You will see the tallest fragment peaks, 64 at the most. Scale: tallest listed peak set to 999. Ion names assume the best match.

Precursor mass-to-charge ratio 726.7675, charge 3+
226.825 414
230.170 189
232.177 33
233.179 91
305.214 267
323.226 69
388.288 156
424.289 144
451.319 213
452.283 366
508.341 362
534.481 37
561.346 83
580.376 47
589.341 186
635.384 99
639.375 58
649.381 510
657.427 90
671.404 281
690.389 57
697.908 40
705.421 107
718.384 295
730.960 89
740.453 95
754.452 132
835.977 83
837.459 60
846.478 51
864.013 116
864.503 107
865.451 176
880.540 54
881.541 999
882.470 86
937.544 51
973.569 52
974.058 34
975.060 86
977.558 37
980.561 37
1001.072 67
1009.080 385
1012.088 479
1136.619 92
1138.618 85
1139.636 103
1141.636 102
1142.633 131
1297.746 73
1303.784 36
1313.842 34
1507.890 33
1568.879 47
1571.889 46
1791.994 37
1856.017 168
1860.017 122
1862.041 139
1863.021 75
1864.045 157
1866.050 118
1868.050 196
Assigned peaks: y1 +K(tmtpro) at 451.32; y2 +G at 508.34; y3 +Y at 671.40; y5 +PL at 881.54; y6 +K(tmtpro) at 1313.84; y6++ at 657.43; y7++ +F at 730.96; y9++ +HE at 864.01; b1 +(tmtpro)-F at 452.28; b2 +H at 589.34; b3 +E at 718.38; b4 +F at 865.45; b5 +K(tmtpro) at 1297.75; b5++ at 649.38; b6++ +P at 697.91; b7 +L at 1507.89; b7++ at 754.45; b8++ +Y at 835.98; a1 at 424.29; a2 at 561.35; a3 at 690.39; a4 at 837.46; FK(tmtpro) internal at 580.38; HEFK(tmtpro) internal at 846.48; tag ion at 305.21
Top hit: (tmtpro)-FHEFK(tmtpro)PLYGK(tmtpro)
Estimated confidence: 99%
Calculated monoisotopic mass: 2177.2819 Da
Intensity explained: 52%
Cleavages seen: 9 of 9
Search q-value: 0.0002
From protein: 3-methylcrotonoyl-CoA carboxylase beta subunit (mccB, Q6MHG5)
Measured neutral mass: 2177.281 Da
Stretches of unproven order: none

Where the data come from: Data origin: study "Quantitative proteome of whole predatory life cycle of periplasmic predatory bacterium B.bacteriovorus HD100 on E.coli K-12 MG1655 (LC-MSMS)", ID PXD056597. Taxon: Bdellovibrio bacteriovorus HD100. Sample details: strain: HD100 and K-12 MG1655; material: cell pellet; genotype: wild type; medium: Ca/HEPES buffer. Digest: trypsin. The instrument in this experiment was Orbitrap Fusion Lumos.